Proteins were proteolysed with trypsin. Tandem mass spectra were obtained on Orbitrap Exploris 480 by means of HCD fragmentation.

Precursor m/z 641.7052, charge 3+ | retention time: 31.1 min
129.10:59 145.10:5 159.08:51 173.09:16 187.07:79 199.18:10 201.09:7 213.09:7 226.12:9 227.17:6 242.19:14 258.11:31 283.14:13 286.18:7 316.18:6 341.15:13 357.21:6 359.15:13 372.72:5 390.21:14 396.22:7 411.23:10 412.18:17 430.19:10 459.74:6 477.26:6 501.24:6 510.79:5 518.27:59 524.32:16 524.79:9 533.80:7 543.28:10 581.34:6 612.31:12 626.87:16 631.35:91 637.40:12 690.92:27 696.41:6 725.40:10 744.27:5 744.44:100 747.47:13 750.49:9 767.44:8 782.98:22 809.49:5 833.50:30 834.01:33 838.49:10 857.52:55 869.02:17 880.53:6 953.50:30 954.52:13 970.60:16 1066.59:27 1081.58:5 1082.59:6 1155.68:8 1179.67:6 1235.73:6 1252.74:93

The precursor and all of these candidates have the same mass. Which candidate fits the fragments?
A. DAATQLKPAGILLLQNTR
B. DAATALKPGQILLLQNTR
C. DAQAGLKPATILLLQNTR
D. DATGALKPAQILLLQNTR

Best fit: B
Matched b and y ions per candidate: 19 for A, 26 for B, 15 for C and 15 for D.

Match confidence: 0.99
Peak assignments: {"390.21": "y3+ +NTR", "518.27": "y4+ +Q", "631.35": "y5+ +L", "316.18": "y5++", "744.44": "y6+ +L", "372.72": "y6++", "857.52": "y7+ +L", "970.60": "y8+ +I", "1155.68": "y10+ +GQ", "1252.74": "y11+ +P", "626.87": "y11++", "690.92": "y12++ +K", "747.47": "y13++ +L", "782.98": "y14++ +A", "833.50": "y15++ +T", "869.02": "y16++ +A", "187.07": "b2+ +DA", "258.11": "b3+ +A", "359.15": "b4+ +T", "430.19": "b5+ +A", "543.28": "b6+ +L", "953.50": "b10+", "477.26": "b10++", "1066.59": "b11+ +I", "533.80": "b11++", "1179.67": "b12+ +L", "501.24": "y4-NH3+", "341.15": "b4-H2O+", "412.18": "b5-H2O+", "524.79": "b11-H2O++", "581.34": "b12-H2O++", "159.08": "a2+", "145.10": "internal AT-CO", "173.09": "internal AT", "199.18": "internal IL-CO", "227.17": "internal IL", "242.19": "internal LK", "283.14": "internal PGQ", "286.18": "internal TAL", "357.21": "internal ATAL", "396.22": "internal PGQI", "411.23": "internal KPGQ", "834.01": "y15++ isotope"}